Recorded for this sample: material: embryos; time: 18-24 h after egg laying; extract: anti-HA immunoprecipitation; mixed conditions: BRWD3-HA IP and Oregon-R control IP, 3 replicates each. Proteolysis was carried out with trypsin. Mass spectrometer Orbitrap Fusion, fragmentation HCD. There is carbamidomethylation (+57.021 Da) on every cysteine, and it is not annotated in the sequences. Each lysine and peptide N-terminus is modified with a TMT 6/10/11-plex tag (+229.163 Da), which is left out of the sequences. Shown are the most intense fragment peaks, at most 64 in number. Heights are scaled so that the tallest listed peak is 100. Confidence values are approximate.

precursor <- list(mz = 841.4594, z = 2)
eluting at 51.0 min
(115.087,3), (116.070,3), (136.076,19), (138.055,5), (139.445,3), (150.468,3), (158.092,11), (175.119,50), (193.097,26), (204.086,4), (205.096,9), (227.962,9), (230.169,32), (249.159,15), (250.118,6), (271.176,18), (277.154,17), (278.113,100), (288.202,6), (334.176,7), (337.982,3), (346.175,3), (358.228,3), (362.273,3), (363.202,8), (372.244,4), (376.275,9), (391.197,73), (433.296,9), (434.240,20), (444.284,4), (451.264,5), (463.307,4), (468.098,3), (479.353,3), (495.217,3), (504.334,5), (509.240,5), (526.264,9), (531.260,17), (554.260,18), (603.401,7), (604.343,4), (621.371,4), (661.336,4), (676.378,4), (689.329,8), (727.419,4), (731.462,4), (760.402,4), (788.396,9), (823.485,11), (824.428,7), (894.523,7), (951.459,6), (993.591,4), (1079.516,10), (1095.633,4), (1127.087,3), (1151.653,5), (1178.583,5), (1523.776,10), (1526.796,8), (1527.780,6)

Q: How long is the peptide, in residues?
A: Peptide length = 12 residues.

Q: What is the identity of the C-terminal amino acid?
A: Lysine, K.

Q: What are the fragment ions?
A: 230.169 [cleaved tag], 136.076 [immonium Y], 531.260 [b_3], 1079.516 [b_8], 376.275 [y_1], 788.396 [b_6], 433.296 [y_2], 689.329 [b_5], 603.401 [y_4], 894.523 [y_6], 951.459 [b_7], 504.334 [y_3], 1178.583 [b_9], 1151.653 [y_9], 731.462 [y_5], 661.336 [a_5], 993.591 [y_7], 760.402 [a_6]

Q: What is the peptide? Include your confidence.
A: {"GEDGTVYQVAGK": "confident"}